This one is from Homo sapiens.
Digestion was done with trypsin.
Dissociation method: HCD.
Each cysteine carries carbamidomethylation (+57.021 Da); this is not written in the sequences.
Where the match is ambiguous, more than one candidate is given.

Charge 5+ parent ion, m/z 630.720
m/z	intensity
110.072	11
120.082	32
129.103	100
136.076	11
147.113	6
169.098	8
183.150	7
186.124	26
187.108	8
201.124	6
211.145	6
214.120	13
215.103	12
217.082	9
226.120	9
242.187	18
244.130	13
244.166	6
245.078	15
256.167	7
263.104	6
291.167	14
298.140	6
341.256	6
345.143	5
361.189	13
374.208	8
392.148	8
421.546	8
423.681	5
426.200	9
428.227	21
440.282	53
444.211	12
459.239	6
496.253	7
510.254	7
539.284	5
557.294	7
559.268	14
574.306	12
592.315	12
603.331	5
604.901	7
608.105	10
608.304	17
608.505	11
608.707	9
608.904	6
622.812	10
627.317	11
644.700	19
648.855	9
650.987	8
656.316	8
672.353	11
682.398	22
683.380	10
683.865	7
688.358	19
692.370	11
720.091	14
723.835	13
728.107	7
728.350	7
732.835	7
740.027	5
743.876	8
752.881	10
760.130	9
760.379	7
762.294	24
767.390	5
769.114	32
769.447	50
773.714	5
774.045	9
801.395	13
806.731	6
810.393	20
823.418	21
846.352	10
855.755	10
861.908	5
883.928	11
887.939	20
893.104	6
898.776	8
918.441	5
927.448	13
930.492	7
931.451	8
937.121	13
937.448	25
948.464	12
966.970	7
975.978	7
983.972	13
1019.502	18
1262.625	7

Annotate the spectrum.
110.072  immonium H
120.082  immonium F
129.103  y1-H2O
147.113  y1
186.124  y2-H2O
187.108  y2-NH3
242.187  b2
291.167  y3
341.256  b3
392.148  int DEF
421.546  y11^3
428.227  y4
459.239  y12^3
510.254  y9^2
559.268  y5
574.306  y10^2
592.315  b10^2
608.105  y26^5
608.304  y26^5 isotope
608.505  y26^5 2nd isotope
608.707  y26^5 3rd isotope
622.812  y11-H2O^2
627.317  precursor-NH3^5
648.855  b11^2
672.353  y6
688.358  y12^2
692.370  b12^2
740.027  y19^3
743.876  y13-H2O^2
752.881  y13^2
773.714  y20^3
774.045  y20^3 isotope
801.395  y7
806.731  y21^3
810.393  y14^2
823.418  b14^2
855.755  y22^3
883.928  y15^2
887.939  b15^2
898.776  y23^3
918.441  y16-H2O^2
927.448  y16^2
937.121  y24^3
937.448  y24^3 isotope
948.464  y8
1019.502  y9
1262.625  y11

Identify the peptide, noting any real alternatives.
- IKVDEFVTHNLSFDEIN[Deamidated]KAFELMHSGK (99%)